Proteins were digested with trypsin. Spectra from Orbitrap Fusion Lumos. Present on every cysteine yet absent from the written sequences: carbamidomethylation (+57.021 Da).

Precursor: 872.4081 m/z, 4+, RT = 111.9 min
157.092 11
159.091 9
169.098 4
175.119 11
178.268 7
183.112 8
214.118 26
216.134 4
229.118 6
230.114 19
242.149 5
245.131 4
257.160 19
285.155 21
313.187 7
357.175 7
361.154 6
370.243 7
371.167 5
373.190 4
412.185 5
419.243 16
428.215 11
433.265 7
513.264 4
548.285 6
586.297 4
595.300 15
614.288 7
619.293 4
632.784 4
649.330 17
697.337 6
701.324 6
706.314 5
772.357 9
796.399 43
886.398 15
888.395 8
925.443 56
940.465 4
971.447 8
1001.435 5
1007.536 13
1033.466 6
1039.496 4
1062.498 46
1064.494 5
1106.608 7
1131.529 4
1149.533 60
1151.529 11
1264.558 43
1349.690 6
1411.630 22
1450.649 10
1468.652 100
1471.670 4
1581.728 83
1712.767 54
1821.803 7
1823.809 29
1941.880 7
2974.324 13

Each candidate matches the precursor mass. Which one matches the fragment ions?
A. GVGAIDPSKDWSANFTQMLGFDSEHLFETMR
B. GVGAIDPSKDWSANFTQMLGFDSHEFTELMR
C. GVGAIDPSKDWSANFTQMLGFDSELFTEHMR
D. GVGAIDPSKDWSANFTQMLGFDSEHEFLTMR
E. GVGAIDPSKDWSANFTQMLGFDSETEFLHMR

Answer B: GVGAIDPSKDWSANFTQMLGFDSHEFTELMR. b and y ion matches: 19 for A, 23 for B, 18 for C, 19 for D and 18 for E.

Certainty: confident
Fragment matches:
175.119 y1+ +R
419.243 y3+ +LM
548.285 y4+ +E
649.330 y5+ +T
796.399 y6+ +F
925.443 y7+ +E
1062.498 y8+ +H
1149.533 y9+ +S
1264.558 y10+ +D
632.784 y10++
1411.630 y11+ +F
706.314 y11++
1468.652 y12+ +G
1581.728 y13+ +L
1712.767 y14+ +M
614.288 y15+++ +Q
1941.880 y16+ +T
971.447 y16++
2974.324 y25+
214.118 b3+ +GVG
285.155 b4+ +A
513.264 b6+ +ID
940.465 b10+
1131.529 y9-H2O+
1450.649 y12-H2O+
1823.809 y15-NH3+
257.160 a4+
216.134 int. SK
229.118 int. ID
230.114 int. TQ
242.149 int. GAI
245.131 int. ML
313.187 int. PSK
357.175 int. GAID
361.154 int. TQM
373.190 int. QML
428.215 int. DPSK
701.324 int. PSKDWS
159.091 W immonium